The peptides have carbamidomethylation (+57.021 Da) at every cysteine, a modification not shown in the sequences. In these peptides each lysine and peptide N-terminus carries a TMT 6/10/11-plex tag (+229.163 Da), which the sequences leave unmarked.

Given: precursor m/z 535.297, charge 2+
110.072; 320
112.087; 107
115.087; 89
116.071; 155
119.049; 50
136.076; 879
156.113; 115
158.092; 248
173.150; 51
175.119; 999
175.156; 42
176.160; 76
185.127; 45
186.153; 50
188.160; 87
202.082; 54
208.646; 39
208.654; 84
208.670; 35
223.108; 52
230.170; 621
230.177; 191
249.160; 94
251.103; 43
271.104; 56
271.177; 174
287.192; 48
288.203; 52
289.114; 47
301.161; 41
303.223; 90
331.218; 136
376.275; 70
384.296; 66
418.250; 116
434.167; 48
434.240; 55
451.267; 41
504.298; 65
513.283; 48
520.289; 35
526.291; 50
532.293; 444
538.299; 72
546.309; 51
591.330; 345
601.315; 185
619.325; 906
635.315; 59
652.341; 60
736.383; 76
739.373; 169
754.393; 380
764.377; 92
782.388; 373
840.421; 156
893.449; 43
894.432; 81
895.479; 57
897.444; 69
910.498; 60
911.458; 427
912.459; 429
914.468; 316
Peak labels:
175.12 → y1
288.20 → y2
451.27 → y3
538.30 → y4
652.34 → y5
739.37 → y6
331.22 → b1
418.25 → b2
532.29 → b3
619.33 → b4
782.39 → b5
895.48 → b6
158.09 → y1-NH3
271.18 → y2-NH3
434.24 → y3-NH3
520.29 → y4-H2O
635.32 → y5-NH3
601.32 → b4-H2O
764.38 → b5-H2O
303.22 → a1
504.30 → a3
591.33 → a4
754.39 → a5
526.29 → parent-H2O^2
202.08 → SN internal
223.11 → SY-CO internal
251.10 → SY internal
271.10 → SNS-H2O internal
289.11 → SNS internal
112.09 → R-NH3 immonium
136.08 → Y immonium
230.17 → whole tag
Possible sequences:
- TSNSYLR (0.99)
Modifications: only the fixed ones | Formula: C43[13C]4H77N12[15N]O15 | Theoretical neutral mass: 1068.5767 Da | Explained intensity: 67% | Bond coverage: 6 of 6 | Protein: AP-1 complex subunit gamma-1 (AP1G1, O43747) | Protein's organism: Homo sapiens | Precursor neutral mass: 1068.579 Da

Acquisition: Sample organism: Homo sapiens. Conditions of this sample: run type: fraction series; material: cells; fraction: 7. Cleavage enzyme: trypsin. Mass spectrometer: Q Exactive HF. Fragmentation method: HCD.